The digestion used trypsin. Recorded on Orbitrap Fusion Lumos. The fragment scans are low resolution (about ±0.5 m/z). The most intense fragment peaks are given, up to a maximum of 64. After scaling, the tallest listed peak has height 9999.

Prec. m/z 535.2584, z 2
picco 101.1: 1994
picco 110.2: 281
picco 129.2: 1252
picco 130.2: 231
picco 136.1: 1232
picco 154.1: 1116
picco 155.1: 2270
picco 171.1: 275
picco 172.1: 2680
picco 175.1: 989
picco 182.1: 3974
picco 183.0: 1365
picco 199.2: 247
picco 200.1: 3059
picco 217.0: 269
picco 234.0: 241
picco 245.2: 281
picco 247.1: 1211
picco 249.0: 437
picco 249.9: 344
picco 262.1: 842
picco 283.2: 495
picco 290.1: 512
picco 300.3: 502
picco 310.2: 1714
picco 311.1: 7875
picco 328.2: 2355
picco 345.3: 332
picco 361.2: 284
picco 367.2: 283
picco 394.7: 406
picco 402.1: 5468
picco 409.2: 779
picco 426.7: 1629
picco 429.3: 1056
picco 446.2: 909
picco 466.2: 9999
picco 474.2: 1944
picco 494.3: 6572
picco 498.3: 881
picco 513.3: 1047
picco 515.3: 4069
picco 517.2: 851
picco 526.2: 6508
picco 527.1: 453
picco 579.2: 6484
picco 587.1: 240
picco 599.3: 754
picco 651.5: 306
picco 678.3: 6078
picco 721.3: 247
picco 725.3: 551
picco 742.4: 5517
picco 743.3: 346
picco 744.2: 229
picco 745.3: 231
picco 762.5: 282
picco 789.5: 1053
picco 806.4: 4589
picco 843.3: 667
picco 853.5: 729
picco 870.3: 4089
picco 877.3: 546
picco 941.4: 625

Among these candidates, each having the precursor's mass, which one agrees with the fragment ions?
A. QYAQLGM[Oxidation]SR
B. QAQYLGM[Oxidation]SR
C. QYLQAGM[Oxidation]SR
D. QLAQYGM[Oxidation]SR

Option B. Matched b and y ions stand at 8 for A, 12 for B, 6 for C and 6 for D.

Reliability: 99%
Peak assignments:
- a1, 101.1
- imm. Y, 136.1
- a2, 172.1
- y1, 175.1
- b2-18, 182.1
- b2, 200.1
- y2-17, 245.2
- y2, 262.1
- b3-18, 310.2
- b3-17, 311.1
- b3, 328.2
- y3, 409.2
- y7-18^2, 426.7
- y4, 466.2
- b4-17, 474.2
- precursor-18^2, 526.2
- y5, 579.2
- y6-17, 725.3
- y6, 742.4
- y6+i, 743.3
- y7-17, 853.5
- y7, 870.3
- b8-18, 877.3
- y8, 941.4